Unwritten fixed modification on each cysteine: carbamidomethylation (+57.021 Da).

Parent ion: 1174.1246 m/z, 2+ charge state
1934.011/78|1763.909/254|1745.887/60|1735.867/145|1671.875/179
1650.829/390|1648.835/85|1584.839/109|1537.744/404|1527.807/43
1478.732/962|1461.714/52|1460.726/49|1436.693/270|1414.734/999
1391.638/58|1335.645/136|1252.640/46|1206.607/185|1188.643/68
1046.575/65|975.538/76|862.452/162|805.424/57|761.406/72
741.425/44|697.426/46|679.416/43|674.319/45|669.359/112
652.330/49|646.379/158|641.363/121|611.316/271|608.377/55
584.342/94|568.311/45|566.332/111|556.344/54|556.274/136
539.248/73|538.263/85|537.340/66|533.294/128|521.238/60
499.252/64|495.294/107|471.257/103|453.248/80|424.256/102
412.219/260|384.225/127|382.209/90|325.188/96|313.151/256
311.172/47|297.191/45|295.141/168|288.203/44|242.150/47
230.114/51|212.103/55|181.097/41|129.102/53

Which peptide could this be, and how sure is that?
AASIAGLLLTTECAITDIKEEK
Match probability: 99%

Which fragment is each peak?
mz,ion
129.102,y1-H2O
212.103,b3-H2O
230.114,b3
242.150,int IAG
325.188,b4-H2O
453.248,b6-H2O
471.257,b6
533.294,y4
556.344,a7
566.332,b7-H2O
584.342,b7
646.379,y5
679.416,b8-H2O
697.426,b8
761.406,y6
862.452,y7
975.538,y8
1046.575,y9
1206.607,y10
1335.645,y11
1436.693,y12
1537.744,y13
1650.829,y14
1763.909,y15
1934.011,y17